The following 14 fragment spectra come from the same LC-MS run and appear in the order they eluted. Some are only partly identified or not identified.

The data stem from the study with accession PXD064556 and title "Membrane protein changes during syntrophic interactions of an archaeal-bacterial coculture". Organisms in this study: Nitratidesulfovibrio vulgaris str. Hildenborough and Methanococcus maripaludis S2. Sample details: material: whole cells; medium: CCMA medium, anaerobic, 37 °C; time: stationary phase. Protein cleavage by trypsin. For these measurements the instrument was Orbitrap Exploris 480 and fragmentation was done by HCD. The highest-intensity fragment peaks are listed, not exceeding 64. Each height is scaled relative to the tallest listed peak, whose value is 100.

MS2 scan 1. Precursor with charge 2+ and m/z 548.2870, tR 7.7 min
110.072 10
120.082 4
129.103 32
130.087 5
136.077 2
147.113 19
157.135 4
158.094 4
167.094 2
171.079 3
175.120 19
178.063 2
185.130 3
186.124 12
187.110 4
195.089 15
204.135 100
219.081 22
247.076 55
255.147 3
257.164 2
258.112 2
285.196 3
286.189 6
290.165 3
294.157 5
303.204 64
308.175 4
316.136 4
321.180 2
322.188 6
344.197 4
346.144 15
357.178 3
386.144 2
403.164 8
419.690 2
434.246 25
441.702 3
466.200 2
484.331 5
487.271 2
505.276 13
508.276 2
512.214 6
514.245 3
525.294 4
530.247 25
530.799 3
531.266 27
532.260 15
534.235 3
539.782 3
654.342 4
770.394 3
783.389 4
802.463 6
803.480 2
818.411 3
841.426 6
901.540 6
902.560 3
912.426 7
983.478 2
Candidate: unidentified

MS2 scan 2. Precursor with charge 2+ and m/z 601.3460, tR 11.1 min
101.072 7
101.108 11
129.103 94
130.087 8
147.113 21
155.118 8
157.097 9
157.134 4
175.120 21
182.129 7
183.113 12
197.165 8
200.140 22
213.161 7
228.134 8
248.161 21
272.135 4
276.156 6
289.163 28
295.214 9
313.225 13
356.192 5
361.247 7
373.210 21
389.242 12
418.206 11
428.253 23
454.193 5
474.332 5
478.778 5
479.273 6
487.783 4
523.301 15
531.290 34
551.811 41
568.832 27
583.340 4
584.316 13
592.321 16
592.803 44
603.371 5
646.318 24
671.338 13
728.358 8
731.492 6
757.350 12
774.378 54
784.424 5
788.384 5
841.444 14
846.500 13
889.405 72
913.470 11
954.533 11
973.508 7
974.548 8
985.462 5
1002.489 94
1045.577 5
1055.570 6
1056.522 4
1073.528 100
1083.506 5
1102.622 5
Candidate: no peptide assigned
A peptide near this m/z would explain some peaks: KALDQDIENR [z=2] - 175.120: y1, 200.140: b2, 289.163: y2, 313.225: b3, 418.206: y3, 428.253: b4, 531.290: y4, 646.318: y5, 671.338: b6, 774.378: y6, 784.424: b7, 889.405: y7, 1002.489: y8, 1073.528: y9

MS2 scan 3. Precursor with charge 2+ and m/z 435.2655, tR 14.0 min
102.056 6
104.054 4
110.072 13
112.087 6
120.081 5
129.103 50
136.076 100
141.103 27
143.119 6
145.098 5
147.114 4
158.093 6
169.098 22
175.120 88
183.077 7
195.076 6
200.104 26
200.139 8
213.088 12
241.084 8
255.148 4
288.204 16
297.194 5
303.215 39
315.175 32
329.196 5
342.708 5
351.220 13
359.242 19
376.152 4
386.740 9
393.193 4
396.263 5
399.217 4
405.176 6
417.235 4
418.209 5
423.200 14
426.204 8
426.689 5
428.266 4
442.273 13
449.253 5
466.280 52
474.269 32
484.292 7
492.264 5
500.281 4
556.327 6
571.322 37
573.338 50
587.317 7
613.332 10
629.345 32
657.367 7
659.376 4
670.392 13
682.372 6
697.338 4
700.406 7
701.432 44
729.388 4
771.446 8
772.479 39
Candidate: none found

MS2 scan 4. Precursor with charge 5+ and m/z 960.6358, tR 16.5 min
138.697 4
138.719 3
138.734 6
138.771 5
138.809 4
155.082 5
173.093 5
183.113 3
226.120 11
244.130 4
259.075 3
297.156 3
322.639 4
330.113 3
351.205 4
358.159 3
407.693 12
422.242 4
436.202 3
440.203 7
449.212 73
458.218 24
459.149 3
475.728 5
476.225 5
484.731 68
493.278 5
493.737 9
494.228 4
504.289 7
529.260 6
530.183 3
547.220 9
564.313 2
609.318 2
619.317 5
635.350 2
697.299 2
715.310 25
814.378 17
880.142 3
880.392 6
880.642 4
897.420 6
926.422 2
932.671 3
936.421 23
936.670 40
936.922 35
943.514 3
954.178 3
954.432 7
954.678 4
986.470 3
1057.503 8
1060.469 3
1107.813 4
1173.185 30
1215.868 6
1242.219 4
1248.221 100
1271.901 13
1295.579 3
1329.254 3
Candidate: unknown

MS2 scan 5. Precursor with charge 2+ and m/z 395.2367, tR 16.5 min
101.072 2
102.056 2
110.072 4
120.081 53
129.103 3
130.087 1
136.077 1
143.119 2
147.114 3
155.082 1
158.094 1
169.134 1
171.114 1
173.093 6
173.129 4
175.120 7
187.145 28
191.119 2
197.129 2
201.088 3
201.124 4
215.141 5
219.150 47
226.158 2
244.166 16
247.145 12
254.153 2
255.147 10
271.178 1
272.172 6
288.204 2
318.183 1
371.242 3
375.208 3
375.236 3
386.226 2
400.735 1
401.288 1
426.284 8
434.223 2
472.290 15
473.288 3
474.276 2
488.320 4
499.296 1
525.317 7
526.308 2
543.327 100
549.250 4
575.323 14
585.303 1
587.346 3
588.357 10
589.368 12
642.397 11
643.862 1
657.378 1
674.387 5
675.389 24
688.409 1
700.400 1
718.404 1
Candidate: FVATVPR
Posterior probability: 0.98
Monoisotopic mass: 788.4545 Da; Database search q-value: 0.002
Fragment assignments: 543.327: y5, 120.081: immonium F, 219.150: a2, 472.290: y4, 247.145: b2, 642.397: y6, 255.147: y2-17, 175.120: y1, 525.317: y5-18, 173.093: internal-AT, 272.172: y2, 173.129: internal-TV-28, 201.124: internal-TV, 371.242: y3, 143.119: internal-VA-28, 197.129: internal-VP, 155.082: internal-AT-18, 169.134: internal-VP-28, 158.094: y1-17, 171.114: internal-VA, 318.183: b3
Apparently also in the isolation window: TLTVMPK [z=2] - 147.114: y1, 215.141: b2, 244.166: y2, 375.208: y3, 474.276: y4, 575.323: y5, 688.409: y6

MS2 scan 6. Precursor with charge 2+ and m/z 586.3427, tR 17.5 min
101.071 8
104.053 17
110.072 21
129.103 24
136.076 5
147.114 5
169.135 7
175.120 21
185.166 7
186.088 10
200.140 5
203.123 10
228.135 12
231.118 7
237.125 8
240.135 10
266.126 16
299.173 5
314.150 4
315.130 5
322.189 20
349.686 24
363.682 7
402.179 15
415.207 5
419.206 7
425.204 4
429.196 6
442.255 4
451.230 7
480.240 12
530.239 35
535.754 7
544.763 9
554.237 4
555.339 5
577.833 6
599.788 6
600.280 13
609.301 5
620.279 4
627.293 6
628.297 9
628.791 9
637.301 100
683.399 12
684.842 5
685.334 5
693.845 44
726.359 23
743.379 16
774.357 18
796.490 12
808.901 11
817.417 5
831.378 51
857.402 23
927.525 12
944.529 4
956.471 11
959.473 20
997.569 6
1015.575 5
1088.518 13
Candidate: GAVMLQIQRR
Posterior probability: 0.40
Fragment assignments: 175.120: y1, 104.053: immonium M, 796.490: y6-17, 228.135: b3, 927.525: y7-17, 683.399: y5-17, 101.071: a2, 997.569: b9, 577.833: parent-17^2+, 555.339: y4-17, 200.140: a3, 442.255: y3-17, 944.529: y7
Apparently also in the isolation window: TYHQPVMVIGQEKGHGEEFR [z=4] - 322.189: y2, 402.179: b3, 451.230: y3, 530.239: b4, 627.293: b5, 726.359: b6, 774.357: y6, 831.378: y7, 857.402: b7, 956.471: b8, 959.473: y8, 1088.518: y9

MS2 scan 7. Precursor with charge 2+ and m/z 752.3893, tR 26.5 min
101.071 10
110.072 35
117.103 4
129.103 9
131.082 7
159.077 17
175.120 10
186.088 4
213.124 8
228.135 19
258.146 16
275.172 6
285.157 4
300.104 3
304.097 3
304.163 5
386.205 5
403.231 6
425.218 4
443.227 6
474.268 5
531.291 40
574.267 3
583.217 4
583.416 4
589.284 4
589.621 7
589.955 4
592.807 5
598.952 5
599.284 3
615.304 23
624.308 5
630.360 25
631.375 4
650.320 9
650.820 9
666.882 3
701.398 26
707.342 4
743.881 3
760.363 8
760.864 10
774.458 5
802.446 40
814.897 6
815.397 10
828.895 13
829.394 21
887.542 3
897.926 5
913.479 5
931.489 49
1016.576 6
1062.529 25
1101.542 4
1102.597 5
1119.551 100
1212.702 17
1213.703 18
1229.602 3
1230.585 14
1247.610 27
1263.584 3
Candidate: no confident match

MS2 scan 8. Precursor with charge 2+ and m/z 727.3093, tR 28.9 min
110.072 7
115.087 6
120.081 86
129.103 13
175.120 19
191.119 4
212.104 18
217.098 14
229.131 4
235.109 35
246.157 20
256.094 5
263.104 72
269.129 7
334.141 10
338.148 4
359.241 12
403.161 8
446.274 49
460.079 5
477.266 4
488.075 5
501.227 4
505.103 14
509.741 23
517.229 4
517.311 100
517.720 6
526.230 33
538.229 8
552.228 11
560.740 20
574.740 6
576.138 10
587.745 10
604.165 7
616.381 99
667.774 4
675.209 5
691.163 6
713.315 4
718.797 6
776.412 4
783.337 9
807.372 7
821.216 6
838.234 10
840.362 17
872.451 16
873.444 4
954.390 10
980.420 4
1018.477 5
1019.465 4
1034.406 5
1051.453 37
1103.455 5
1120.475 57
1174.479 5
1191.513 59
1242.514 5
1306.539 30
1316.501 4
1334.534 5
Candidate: not identified

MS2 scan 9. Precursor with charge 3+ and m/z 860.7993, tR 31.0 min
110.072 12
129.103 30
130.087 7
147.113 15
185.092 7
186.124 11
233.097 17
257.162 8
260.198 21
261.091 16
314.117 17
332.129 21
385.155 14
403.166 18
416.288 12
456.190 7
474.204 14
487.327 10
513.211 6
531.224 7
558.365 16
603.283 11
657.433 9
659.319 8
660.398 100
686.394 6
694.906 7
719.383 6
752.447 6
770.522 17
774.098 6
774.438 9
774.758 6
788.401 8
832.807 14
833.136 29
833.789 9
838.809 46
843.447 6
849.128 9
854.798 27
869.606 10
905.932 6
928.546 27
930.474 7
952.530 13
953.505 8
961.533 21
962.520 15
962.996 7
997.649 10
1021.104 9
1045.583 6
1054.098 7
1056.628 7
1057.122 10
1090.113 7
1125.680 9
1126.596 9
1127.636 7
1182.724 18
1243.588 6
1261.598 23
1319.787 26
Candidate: no peptide assigned

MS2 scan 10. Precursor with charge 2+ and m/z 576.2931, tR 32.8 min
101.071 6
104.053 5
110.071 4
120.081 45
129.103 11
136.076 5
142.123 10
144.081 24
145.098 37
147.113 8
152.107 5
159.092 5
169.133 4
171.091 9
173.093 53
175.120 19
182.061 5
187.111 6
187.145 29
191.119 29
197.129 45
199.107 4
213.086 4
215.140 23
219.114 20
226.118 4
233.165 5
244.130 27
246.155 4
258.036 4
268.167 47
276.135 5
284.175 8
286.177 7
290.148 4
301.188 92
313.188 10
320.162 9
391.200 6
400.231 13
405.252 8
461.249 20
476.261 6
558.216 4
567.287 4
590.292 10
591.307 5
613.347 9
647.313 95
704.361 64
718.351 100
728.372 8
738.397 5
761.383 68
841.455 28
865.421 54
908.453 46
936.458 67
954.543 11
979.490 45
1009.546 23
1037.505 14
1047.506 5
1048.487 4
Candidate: no confident match

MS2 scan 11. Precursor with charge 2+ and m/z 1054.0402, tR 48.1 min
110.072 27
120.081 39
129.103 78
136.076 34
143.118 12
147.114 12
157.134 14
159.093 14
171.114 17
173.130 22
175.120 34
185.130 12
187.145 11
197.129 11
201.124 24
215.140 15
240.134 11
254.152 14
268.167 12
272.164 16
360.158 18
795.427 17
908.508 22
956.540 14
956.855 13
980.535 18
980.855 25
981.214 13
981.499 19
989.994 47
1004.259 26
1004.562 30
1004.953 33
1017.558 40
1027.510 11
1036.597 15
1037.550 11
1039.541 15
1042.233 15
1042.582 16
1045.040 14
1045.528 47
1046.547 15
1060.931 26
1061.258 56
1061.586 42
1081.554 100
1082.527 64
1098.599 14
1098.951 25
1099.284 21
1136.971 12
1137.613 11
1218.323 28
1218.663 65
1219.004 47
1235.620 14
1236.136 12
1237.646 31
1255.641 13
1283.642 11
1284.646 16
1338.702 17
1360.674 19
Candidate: unidentified

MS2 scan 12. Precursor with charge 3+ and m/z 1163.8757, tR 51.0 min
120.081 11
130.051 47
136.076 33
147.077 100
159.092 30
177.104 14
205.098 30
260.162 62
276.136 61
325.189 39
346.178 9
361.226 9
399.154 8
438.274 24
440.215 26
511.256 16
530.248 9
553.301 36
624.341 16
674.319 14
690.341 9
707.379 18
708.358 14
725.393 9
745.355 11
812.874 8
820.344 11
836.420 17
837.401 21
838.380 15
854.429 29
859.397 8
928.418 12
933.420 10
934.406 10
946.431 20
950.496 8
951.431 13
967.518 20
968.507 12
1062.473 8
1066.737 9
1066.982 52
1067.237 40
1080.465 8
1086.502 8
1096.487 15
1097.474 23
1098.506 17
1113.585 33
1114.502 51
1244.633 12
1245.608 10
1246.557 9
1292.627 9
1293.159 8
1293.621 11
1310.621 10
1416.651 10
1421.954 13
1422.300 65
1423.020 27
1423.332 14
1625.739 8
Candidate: LYSVNMENYPVQDAYANSWMPINIDATEIQ
Posterior probability: 0.60
Fragment assignments: 147.077: y1, 260.162: y2, 1114.502: b9, 130.051: y1-17, 325.189: internal-PVQ, 553.301: internal-PINID, 1113.585: y10, 136.076: immonium Y, 159.092: immonium W, 440.215: internal-PVQD, 438.274: internal-PINI, 1097.474: b9-17, 511.256: internal-PVQDA, 624.341: internal-PINIDA, 1096.487: b9-18, 674.319: internal-PVQDAY, 951.431: b8, 1244.633: y11, 1293.621: b11-18 isotope, 933.420: b8-18, 1310.621: b11, 934.406: b8-17, 346.178: b3-18, 690.341: b6-18, 1292.627: b11-18, 1086.502: a9

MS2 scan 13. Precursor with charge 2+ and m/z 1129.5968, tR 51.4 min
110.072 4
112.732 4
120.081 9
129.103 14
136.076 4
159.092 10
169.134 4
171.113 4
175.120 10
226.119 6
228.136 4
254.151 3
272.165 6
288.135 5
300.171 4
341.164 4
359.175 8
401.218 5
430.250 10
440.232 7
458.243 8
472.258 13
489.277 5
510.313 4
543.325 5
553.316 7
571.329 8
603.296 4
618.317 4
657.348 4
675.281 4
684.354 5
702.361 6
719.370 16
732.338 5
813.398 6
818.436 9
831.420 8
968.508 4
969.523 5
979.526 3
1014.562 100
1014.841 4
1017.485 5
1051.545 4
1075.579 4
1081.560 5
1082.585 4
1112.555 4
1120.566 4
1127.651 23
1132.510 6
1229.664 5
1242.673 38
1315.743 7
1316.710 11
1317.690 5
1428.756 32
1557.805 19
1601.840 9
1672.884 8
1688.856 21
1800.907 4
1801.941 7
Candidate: none found
A peptide near this m/z would explain some peaks: VATWLMEWDIPVVTENSLR [z=2] - 171.113: b2, 175.120: y1, 458.243: b4, 489.277: y4, 618.317: y5, 702.361: b6, 719.370: y6, 818.436: y7, 1014.562: y9, 1017.485: b8, 1132.510: b9, 1242.673: y11, 1428.756: y12

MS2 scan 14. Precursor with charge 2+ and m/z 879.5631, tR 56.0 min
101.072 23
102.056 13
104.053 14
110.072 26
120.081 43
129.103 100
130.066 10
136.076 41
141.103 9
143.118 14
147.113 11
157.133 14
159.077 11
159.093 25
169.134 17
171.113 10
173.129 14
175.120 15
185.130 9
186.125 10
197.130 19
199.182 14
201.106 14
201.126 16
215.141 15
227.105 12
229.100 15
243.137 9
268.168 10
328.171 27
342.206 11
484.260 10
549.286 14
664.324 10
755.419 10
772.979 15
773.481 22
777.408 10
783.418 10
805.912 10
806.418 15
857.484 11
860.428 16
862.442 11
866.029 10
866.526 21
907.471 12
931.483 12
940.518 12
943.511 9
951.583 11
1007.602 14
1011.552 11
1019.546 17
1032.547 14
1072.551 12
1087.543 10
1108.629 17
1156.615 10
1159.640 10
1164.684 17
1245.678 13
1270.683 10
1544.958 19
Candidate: no reliable match